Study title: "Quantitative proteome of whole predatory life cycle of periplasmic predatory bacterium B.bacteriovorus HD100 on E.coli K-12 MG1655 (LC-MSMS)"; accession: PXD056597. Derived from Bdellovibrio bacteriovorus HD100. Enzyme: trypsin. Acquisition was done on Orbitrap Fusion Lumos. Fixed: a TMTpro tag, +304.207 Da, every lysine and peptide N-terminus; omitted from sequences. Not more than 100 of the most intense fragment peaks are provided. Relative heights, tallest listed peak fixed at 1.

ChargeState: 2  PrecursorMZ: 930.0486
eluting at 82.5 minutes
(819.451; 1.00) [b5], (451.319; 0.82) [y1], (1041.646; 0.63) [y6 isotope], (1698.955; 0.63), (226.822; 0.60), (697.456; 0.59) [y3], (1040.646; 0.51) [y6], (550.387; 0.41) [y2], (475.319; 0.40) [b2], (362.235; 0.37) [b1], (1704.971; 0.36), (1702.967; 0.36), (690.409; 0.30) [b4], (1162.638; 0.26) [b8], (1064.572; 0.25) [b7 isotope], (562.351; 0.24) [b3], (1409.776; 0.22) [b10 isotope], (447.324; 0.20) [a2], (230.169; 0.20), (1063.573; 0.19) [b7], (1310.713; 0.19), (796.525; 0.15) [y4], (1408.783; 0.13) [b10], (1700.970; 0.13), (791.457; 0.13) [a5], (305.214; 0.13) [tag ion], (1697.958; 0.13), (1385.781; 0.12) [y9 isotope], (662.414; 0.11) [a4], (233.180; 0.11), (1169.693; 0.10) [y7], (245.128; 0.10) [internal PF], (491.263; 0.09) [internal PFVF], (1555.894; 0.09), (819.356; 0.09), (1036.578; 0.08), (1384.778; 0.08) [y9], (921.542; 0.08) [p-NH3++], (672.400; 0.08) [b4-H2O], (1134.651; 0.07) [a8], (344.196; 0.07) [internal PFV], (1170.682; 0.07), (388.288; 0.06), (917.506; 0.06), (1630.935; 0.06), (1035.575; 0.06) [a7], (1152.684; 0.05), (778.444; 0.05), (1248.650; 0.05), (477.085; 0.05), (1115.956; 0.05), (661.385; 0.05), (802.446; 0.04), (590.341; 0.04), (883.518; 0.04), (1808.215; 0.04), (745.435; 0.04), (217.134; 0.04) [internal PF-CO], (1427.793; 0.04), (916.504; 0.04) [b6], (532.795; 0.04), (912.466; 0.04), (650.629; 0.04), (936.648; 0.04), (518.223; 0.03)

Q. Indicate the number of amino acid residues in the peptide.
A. Residues: 11.

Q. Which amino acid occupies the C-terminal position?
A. K (lysine).

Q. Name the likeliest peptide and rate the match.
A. GISQEPFVFVK, confident

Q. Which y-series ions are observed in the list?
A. y1, y2, y3, y4, y6, y7 and y9.

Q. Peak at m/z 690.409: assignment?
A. The peak at m/z 690.409 is assigned to b4, which represents the first 4 residues (GISQ), charge 1+.

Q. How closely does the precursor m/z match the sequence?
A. The calculated value is m/z 930.0498, and the resulting error is -1.2 ppm.

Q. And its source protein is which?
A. Putative glutamate--cysteine ligase (gshA, Q6MH05), residues 260 to 270.